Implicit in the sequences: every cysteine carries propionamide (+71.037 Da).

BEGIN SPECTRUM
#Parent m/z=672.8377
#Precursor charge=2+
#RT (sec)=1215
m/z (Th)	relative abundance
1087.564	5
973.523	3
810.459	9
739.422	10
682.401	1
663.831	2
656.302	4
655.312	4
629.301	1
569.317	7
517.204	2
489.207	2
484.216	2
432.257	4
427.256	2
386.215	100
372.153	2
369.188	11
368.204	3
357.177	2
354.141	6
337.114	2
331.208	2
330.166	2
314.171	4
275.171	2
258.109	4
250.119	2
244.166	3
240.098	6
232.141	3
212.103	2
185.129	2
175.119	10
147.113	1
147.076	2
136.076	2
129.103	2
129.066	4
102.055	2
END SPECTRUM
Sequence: EQNYAGIHTVGR
Probability: 0.99
Modifications: none; Elemental formula: C57H89N19O19; Precursor error: +2.0 ppm; Explained intensity: 33%; Bond coverage: 10 of 11; Residues the ladder does not order: E1-Q2
Fragment matches:
175.12: y1
232.14: y2
331.21: y3
432.26: y4
569.32: y5
682.40: y6
739.42: y7
810.46: y8
973.52: y9
1087.56: y10
258.11: b2
372.15: b3
240.10: b2-H2O
354.14: b3-H2O
517.20: b4-H2O
102.06: a1
663.83: p-H2O++
136.08: immonium Y

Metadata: Peptides were produced with trypsin as the protease. The data come from Q Exactive.